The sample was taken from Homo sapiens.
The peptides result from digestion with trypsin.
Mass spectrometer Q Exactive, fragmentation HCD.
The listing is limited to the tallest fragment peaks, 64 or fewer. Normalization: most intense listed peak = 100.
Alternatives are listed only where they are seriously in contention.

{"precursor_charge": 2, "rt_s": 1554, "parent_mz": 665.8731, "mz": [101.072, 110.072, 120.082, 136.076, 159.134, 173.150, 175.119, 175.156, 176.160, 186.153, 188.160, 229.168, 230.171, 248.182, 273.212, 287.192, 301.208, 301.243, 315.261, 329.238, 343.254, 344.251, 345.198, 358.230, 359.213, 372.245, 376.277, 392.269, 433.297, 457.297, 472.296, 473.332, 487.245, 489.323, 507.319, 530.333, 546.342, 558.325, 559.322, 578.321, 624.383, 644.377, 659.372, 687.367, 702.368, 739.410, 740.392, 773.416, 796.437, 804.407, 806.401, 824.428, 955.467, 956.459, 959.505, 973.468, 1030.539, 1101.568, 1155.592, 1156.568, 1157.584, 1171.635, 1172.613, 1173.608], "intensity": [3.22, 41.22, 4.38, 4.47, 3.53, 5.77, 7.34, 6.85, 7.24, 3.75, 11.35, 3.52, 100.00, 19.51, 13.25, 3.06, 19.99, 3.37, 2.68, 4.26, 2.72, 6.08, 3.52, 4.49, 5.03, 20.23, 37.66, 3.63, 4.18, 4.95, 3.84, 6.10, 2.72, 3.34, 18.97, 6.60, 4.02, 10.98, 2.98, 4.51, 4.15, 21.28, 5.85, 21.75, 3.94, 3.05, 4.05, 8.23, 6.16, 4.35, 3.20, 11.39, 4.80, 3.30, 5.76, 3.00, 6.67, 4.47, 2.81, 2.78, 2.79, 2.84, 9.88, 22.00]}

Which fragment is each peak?
110.072	immonium H
230.171	intact tag
273.212	a_1
301.208	b_1
344.251	a_2
372.245	b_2
376.277	y_1
507.319	y_2
530.333	a_3
558.325	b_3
644.377	y_3
659.372	a_4
687.367	b_4
773.416	y_4
796.437	a_5
824.428	b_5
955.467	b_6
959.505	y_5
1030.539	y_6

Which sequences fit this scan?
(+229.16)-AAWEHMK(+229.16)
Certainty: high
Alternative assignments: none found

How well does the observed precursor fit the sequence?
The m/z should be 665.8707 in theory, so the error is +3.5 ppm.